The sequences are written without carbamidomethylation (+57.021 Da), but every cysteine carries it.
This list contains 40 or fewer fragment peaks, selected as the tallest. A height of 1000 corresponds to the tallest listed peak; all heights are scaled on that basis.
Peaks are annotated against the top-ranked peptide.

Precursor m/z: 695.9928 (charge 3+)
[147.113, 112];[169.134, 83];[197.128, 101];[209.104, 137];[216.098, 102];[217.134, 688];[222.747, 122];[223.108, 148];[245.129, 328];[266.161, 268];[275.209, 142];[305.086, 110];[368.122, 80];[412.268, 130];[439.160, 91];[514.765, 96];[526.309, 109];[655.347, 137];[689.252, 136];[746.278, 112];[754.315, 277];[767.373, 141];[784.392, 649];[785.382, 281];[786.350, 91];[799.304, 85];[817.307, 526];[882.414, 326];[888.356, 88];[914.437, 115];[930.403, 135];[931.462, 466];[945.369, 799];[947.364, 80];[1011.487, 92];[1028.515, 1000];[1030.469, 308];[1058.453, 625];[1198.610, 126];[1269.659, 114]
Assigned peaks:
147.113,y1 +K
275.209,y2 +K
412.268,y3 +H
526.309,y4 +N
655.347,y5 +E
784.392,y6 +E
931.462,y7 +F
1028.515,y8 +P
514.765,y8^2+
1198.610,y10 +GL
1269.659,y11 +A
216.098,b3 +GAS
746.278,b7
817.307,b8 +A
888.356,b9 +A
945.369,b10 +G
1058.453,b11 +L
767.373,y6-NH3
914.437,y7-NH3
1011.487,y8-NH3
799.304,b8-H2O
209.104,internal HA
217.134,internal PF-CO
245.129,internal PF
266.161,internal HK
368.122,internal DDH
439.160,internal DDHA
754.315,internal PFEENH
Sequence: GASYDDHAAGLPFEENHKK (99%)
PTMs: none
Backbone bonds with an ion: 13 of 18
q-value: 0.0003
Order not shown by the fragments: G1-S3, Y4-H7

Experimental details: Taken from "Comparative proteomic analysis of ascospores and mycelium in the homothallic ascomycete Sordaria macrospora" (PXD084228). The sample originates from Sordaria macrospora. Conditions of this sample: genotype: wild type; medium: SWG medium. The protease here was trypsin. Instrument = Q Exactive HF; fragmentation = HCD.